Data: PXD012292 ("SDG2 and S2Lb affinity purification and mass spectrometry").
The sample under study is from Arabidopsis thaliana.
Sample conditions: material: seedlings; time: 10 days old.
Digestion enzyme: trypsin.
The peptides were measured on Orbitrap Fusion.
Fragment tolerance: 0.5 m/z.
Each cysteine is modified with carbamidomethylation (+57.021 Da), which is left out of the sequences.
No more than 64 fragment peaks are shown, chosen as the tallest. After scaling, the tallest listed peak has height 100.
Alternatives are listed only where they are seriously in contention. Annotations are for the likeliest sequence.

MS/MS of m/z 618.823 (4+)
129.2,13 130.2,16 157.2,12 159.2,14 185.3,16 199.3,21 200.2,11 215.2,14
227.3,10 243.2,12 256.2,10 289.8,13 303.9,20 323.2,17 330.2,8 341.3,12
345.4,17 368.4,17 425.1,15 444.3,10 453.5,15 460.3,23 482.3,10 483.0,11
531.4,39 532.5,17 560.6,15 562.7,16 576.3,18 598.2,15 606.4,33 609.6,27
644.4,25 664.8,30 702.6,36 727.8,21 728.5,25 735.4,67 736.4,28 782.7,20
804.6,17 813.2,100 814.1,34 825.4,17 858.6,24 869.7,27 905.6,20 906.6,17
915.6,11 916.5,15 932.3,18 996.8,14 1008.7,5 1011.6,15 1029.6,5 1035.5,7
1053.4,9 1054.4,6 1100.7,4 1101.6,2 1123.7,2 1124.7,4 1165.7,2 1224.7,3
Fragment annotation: 345.4 = y3 | 460.3 = y4 | 531.4 = y5 | 644.4 = y6 | 1123.7 = y10 | 562.7 = y10++ | 1224.7 = y11 | 813.2 = y15++ | 869.7 = y16++ | 323.2 = b4 | 606.4 = b6 | 303.9 = b6++ | 735.4 = b7 | 368.4 = b7++ | 425.1 = b8++ | 905.6 = b9 | 453.5 = b9++ | 560.6 = b11++ | 157.2 = y1-H2O | 858.6 = y8 or b16++ | 159.2 = imm W | 532.5 = y5 isotope | 736.4 = b7 isotope
Candidate sequences:
1) HAGGPWELGLTETHQTLIAN[Deamidated]GLR - confident
Mods: deamidation on N20
Monoisotopic mass: 2471.2557 Da
Bonds covered: 12 of 22
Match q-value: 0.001
Observed mass: 2471.263 Da
Residues the ladder does not order: H1-G4, P5-W6, L10-T11, H14-L17, G21-R23